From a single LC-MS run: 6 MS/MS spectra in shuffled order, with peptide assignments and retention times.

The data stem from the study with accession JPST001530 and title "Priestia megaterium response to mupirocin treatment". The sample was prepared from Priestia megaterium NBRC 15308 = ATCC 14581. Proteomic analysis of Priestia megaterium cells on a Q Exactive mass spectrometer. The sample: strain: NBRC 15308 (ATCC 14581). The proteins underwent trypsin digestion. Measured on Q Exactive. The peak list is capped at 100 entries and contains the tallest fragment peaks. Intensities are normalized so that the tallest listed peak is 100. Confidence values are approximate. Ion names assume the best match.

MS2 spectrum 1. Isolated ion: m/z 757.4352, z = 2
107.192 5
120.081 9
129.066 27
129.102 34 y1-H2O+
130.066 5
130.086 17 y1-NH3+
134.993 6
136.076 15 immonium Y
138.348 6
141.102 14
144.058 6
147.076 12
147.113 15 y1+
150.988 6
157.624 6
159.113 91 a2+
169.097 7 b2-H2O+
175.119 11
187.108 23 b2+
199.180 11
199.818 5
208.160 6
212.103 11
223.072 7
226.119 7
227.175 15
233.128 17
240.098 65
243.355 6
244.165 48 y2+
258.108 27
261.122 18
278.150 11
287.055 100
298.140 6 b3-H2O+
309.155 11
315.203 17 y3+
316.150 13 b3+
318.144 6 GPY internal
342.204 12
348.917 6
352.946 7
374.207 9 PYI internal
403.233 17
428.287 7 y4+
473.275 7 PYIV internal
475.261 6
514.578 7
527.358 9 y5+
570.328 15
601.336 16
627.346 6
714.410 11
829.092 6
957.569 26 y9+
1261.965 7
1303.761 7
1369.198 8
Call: SVEQLGPYIVIAPK
Confidence: 99%
RT (min): 83.5

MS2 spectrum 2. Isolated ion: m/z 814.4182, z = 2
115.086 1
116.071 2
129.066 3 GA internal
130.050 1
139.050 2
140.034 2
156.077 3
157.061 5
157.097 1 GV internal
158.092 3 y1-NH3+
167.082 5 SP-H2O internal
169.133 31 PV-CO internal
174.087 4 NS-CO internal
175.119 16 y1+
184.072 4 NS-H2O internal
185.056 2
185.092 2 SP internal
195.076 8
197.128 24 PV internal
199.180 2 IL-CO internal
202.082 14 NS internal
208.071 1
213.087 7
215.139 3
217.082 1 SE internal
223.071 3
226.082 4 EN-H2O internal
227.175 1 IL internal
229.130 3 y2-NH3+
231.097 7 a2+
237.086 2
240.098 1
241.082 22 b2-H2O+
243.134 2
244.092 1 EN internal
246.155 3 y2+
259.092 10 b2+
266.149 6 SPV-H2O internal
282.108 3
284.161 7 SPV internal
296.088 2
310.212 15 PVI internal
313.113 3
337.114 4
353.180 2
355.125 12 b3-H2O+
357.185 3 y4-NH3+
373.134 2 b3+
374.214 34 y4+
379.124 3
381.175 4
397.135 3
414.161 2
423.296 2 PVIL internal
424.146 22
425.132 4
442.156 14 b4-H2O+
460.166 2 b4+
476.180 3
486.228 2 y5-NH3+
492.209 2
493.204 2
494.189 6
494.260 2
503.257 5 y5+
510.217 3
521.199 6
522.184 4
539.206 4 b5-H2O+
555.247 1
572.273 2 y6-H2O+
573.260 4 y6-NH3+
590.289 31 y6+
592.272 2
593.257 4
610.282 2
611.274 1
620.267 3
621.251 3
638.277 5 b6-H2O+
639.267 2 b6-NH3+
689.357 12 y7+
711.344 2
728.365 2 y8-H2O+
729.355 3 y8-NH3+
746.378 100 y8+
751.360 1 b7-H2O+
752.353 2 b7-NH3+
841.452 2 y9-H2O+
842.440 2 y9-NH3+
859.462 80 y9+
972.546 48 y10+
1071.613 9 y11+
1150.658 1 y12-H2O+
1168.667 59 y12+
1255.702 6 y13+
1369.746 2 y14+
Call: EENSPVILGVSEGAAR
Confidence: 99%
RT (min): 56.0

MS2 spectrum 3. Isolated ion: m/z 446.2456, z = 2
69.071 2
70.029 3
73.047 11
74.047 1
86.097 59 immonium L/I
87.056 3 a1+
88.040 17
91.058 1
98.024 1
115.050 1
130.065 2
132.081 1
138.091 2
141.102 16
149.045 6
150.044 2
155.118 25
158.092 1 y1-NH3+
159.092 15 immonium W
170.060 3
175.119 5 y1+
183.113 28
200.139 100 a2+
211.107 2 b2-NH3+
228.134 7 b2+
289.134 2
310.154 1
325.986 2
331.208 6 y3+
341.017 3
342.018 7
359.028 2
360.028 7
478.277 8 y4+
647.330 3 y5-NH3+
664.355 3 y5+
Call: NIWFGVR
Confidence: 99%
RT (min): 66.9

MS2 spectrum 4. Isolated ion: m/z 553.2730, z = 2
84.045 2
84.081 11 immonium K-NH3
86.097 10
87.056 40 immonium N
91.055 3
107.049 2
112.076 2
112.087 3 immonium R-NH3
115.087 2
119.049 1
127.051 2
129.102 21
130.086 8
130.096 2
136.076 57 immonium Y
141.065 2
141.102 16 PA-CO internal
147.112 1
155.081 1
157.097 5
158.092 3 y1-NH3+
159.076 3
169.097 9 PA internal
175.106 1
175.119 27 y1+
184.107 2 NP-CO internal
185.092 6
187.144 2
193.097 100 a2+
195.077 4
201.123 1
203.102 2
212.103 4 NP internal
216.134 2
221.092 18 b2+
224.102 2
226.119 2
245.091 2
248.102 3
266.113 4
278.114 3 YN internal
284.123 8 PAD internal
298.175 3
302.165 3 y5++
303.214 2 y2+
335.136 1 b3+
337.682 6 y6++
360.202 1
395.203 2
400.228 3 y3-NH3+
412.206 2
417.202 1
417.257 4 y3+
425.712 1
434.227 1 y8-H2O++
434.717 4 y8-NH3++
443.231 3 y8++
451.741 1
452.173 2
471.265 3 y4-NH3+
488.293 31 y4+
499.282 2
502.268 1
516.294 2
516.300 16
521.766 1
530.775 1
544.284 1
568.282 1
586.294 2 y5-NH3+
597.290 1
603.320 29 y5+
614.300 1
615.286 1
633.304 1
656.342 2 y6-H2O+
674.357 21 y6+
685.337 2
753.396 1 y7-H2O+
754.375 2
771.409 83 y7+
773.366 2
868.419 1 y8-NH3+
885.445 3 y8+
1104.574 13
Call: GYNPADANKR
Confidence: 99%
RT (min): 14.0

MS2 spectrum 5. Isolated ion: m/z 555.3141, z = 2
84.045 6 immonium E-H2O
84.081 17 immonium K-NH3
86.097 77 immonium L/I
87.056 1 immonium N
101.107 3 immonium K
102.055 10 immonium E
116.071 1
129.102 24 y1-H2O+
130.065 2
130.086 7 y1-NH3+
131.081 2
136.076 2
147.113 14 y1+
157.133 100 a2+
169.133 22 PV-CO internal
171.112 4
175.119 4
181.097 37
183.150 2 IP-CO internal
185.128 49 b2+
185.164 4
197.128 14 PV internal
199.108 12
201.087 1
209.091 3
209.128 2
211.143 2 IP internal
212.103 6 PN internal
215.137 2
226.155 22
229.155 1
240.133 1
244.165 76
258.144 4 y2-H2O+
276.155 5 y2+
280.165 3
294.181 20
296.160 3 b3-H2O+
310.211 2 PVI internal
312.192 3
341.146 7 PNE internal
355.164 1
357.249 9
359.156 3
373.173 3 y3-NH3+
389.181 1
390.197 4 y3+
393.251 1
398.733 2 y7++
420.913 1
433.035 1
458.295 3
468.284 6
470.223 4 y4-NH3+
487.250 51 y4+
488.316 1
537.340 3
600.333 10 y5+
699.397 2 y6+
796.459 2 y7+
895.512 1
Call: ALEPVIPNEK
Confidence: 99%
RT (min): 39.1

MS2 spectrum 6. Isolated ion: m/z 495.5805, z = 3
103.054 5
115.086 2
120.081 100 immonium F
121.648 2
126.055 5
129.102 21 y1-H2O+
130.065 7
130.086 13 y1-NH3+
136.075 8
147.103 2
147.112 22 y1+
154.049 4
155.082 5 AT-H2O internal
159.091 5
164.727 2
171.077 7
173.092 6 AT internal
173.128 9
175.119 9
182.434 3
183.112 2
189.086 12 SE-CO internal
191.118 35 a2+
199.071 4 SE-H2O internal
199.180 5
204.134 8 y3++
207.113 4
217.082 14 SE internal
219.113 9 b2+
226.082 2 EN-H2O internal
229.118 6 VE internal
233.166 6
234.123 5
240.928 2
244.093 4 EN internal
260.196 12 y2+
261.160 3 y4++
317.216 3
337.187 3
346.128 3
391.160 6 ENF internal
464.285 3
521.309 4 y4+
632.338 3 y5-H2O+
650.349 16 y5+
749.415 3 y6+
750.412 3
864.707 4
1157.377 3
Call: AFSEEATVENFLK
Confidence: 99%
RT (min): 87.6